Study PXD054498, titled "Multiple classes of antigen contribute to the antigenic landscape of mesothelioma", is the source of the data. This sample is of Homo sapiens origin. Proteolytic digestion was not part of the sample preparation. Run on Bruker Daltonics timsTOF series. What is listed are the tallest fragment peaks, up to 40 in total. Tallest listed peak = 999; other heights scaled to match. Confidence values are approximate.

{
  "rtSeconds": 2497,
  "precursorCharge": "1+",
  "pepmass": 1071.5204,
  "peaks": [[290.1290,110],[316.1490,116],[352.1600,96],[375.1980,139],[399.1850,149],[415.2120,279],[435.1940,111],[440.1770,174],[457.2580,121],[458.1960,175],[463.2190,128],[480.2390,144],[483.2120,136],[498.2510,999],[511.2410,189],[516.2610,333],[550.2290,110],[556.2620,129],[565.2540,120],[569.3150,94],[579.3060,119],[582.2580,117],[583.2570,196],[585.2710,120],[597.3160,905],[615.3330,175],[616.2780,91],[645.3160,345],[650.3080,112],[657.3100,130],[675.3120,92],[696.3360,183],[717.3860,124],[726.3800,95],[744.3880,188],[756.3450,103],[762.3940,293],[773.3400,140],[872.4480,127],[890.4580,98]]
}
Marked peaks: 498.2510: b5-H2O, 597.3160: b6-H2O, 516.2610: b5, 762.3940: b7, 415.2120: b4, 744.3880: b7-H2O, 615.3330: b6, 375.1980: int(VFQ), 657.3100: y5, 556.2620: y4, 872.4480: b8-H2O, 316.1490: b3, 890.4580: b8
Candidate peptides:
1) SEVVTVFQY (secure, 99%)
Modifications: none
Chemical formula: C50H74N10O16
Calculated mass: 1070.5284 Da
Precursor mass error: -14.3 ppm
Backbone bonds with an ion: 6 of 8
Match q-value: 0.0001
From protein: Rho family-interacting cell polarization regulator 2 (RIPOR2, Q9Y4F9)
Location: 879-887
Measured neutral mass: 1070.513 Da
Order taken from the database: S1-V3